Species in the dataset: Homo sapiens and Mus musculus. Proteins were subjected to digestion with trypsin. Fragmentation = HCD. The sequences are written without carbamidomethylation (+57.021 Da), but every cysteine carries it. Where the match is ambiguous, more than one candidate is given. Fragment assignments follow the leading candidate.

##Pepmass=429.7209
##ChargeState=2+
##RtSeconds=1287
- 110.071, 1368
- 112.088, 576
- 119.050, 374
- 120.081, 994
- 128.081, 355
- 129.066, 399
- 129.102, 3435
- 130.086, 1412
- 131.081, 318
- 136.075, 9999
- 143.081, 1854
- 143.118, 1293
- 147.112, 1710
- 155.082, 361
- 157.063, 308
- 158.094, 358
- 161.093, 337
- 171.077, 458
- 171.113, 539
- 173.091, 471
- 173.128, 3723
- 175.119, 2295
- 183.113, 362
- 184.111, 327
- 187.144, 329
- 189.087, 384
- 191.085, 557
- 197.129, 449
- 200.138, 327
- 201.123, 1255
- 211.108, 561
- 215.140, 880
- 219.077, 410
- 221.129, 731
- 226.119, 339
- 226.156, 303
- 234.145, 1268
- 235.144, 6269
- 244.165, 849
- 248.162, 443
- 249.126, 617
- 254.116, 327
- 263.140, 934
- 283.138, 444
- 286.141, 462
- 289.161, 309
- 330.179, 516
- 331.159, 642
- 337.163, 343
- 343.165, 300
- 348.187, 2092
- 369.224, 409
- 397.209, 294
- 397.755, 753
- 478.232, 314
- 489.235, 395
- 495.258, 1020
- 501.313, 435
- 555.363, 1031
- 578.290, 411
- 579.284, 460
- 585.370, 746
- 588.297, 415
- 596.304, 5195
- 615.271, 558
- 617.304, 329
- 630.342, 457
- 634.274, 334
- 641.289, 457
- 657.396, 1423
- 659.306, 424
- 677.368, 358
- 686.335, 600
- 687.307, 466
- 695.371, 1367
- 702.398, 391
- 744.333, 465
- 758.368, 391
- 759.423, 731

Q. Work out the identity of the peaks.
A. y1 +K at 147.11, y2 +S at 234.15, y3 +N at 348.19, y4 +F at 495.26, y5 +T at 596.30, y6 +V at 695.37, b2 +YV at 263.14, y1-H2O at 129.10, y1-NH3 at 130.09, y3-H2O at 330.18, y3-NH3 at 331.16, y4-NH3 at 478.23, y5-H2O at 578.29, a2 at 235.14, int VT-CO at 173.13, int VT-H2O at 183.11, int VT at 201.12, F immonium at 120.08, Y immonium at 136.08

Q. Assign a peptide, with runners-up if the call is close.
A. YVTFNSK
Certainty: very high, 99%

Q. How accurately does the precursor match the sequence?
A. That is an error of -1.2 ppm, since the calculated m/z is 429.7214.

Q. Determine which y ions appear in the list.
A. y1, y2, y3, y4, y5 and y6.